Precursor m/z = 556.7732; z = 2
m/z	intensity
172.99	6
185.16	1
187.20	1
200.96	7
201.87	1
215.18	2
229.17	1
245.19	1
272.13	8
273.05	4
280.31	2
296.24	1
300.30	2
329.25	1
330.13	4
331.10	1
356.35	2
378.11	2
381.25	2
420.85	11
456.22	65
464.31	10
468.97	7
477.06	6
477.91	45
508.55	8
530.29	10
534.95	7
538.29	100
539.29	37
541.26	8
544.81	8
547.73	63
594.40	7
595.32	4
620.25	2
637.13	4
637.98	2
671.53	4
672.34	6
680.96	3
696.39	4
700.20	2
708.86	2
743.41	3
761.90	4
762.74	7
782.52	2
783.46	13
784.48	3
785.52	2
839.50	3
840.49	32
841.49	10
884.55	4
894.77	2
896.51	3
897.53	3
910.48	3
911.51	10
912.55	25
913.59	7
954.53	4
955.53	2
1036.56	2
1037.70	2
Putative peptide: SANPAMQLDR[Label:13C(6)15N(4)] - 99%
Theoretical neutral mass: 1111.5320 Da
Error: -0.1 ppm
Share of listed intensity explained: 32%
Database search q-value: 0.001
Observed mass: 1111.532 Da
Stretches of unproven order: S1-A2, A5-M6
Peak annotations: 185.16 y1, 300.30 y2, 420.85 y7(2+), 477.91 y8(2+), 541.26 y4, 547.73 p-H2O(2+), 700.20 b7, 743.41 y6, 840.49 y7, 841.49 y7 13C, 910.48 b9-H2O, 911.51 b9-NH3, 954.53 y8, 955.53 y8 13C

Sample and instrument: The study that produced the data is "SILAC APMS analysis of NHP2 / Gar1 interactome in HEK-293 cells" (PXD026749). Origin (species): Homo sapiens. Cleaved with trypsin. Recorded on LTQ Orbitrap Elite. Expect fragment mass errors of up to 0.5 m/z.